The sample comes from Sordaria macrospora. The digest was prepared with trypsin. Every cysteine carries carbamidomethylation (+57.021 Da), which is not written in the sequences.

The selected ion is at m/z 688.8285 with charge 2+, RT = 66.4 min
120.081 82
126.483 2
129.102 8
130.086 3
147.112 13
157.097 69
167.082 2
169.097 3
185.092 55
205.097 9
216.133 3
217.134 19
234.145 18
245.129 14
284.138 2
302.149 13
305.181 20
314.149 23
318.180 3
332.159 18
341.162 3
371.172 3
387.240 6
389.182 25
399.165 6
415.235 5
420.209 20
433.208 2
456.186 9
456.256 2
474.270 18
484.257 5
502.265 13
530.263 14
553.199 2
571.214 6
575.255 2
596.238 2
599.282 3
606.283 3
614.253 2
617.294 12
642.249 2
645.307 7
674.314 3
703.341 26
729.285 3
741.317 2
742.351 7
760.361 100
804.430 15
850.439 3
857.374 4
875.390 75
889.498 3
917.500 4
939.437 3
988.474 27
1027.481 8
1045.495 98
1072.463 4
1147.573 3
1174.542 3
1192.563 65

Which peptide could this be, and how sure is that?
SPFGLDGPWDASK
Confidence: very strong
Runners-up: n/a

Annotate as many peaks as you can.
- y7, 760.361
- y10, 1045.495
- F immonium, 120.081
- y8, 875.390
- a2, 157.097
- y11, 1192.563
- b2, 185.092
- y9, 988.474
- y6, 703.341
- b4, 389.182
- b3-18, 314.149
- y3, 305.181
- y4, 420.209
- internal PF-28, 217.134
- b3, 332.159
- y2, 234.145
- a5, 474.270
- internal PF, 245.129
- internal PFGLD, 530.263
- y1, 147.112
- internal PFG, 302.149
- b5, 502.265
- b6, 617.294
- internal FG, 205.097
- internal DGPW, 456.186
- y10-18, 1027.481
- y1-18, 129.102
- y12^2, 645.307
- y7-18, 742.351
- internal PWD, 399.165
- internal PFGL, 415.235
- b5-18, 484.257
- y8-18, 857.374
- b6-18, 599.282
- b7, 674.314
- b4-18, 371.172
- y11-18, 1174.542
- internal FGL, 318.180
- y1-17, 130.086
- y2-18, 216.133
- b9-18, 939.437
- internal GPW, 341.162
- y5, 606.283
- internal PW, 284.138
- internal FGLD, 433.208
- b2-18, 167.082

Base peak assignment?
The peak at m/z 760.361 is the ion y7, which here means the last 7 residues (GPWDASK), charge 1+.

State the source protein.
AB hydrolase-1 domain-containing protein (SMACR_09322, A0A8S8ZMF7), residues 294 to 306.